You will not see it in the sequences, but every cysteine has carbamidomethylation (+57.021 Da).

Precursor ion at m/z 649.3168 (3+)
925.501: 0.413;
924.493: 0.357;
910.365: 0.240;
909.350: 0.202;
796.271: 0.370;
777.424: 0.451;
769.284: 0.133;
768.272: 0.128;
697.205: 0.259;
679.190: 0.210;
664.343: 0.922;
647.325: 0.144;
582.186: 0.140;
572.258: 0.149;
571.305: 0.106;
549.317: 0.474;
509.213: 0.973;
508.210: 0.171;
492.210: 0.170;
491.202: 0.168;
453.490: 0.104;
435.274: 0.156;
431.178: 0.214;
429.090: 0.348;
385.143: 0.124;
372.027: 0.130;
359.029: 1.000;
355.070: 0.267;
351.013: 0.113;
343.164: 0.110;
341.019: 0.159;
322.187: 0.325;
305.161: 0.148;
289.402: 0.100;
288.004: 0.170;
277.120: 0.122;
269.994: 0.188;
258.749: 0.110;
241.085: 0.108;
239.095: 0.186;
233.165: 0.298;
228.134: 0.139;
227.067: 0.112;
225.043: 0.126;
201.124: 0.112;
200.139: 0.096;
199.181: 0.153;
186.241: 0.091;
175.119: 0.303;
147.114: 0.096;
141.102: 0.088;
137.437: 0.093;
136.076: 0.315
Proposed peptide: DQEGQDVLLFIDNIFR + an aluminium ion in place of three protons (+23.958 Da) (site open) - probable, 90%
Observed mass: 1944.929 Da
Identified fragments:
175.119	y_1
322.187	y_2
435.274	y_3
549.317	y_4
664.343	y_5
777.424	y_6
924.493	y_7
697.205	b_6
796.271	b_7
909.350	b_8
305.161	y_2-NH3
647.325	y_5-NH3
679.190	b_6-H2O
768.272	a_7
343.164	int(QDV)
925.501	y_7 13C

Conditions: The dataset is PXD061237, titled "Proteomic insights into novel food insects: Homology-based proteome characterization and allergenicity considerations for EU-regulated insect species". Recorded for this sample: material: dried whole insect powder. The protein sample was treated with trypsin for digestion. Note that the instrument was Q Exactive HF.